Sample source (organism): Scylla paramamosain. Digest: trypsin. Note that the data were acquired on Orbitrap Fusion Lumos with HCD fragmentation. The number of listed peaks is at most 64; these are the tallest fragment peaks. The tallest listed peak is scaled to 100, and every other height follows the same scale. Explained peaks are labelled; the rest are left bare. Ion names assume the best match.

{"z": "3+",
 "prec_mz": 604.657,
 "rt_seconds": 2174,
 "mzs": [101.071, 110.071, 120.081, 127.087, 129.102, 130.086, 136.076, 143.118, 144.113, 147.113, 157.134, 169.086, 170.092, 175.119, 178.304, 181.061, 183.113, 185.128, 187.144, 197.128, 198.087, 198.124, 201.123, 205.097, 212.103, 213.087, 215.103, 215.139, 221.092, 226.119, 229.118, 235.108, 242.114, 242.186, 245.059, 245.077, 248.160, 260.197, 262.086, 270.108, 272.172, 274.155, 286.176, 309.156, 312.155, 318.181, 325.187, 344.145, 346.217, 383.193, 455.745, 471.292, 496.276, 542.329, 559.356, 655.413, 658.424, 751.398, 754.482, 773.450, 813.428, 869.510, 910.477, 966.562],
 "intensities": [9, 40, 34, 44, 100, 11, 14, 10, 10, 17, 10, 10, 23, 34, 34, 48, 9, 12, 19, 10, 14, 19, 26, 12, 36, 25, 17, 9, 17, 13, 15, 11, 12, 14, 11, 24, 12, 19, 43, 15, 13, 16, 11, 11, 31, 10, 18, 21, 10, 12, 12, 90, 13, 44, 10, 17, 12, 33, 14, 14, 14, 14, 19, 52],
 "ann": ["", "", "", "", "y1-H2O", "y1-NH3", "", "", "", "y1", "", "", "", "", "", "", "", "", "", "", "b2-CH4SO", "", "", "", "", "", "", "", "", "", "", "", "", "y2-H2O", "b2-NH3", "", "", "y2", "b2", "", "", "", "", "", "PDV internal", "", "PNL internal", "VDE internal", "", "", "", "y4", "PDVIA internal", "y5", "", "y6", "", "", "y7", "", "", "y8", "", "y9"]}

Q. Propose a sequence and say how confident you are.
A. NM(ox)VDELKPDVIAPNLK
Chance of being right: 0.99